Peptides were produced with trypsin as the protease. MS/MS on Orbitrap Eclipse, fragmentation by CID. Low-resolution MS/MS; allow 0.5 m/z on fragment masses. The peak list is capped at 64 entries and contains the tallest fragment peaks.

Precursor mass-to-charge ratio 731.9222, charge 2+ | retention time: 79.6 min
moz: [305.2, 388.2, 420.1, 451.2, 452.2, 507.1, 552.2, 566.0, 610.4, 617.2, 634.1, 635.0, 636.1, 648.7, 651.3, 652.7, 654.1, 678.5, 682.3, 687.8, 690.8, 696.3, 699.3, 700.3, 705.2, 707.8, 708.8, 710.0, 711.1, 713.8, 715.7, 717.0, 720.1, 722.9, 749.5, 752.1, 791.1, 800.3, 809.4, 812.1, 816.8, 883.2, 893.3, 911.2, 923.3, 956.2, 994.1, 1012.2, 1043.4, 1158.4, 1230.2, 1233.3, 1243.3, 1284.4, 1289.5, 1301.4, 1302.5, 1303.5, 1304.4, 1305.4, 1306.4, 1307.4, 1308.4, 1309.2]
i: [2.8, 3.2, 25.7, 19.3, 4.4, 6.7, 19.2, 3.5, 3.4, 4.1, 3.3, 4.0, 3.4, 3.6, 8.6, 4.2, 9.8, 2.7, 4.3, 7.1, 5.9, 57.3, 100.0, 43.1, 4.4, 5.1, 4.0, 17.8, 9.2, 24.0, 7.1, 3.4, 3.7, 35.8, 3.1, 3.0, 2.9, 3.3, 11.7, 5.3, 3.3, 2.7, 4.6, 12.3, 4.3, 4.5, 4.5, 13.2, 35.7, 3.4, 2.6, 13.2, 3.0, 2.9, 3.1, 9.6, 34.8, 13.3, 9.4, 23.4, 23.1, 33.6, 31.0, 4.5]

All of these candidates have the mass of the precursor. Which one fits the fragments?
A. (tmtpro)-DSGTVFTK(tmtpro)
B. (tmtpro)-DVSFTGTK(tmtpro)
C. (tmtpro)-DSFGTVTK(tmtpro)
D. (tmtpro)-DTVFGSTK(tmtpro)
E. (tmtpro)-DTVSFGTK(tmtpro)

Chosen: C ((tmtpro)-DSFGTVTK(tmtpro)). Compare the matched b and y ions: 9 for A, 7 for B, 14 for C, 7 for D and 7 for E.

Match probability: 99%
Annotated peaks:
420.1: b1
451.2: y1
452.2: y1 M+1
507.1: b2
552.2: y2
651.3: y3
654.1: b3
722.9: p-H2O^2
809.4: y5
812.1: b5
893.3: b6-H2O
911.2: b6
1012.2: b7
1043.4: y7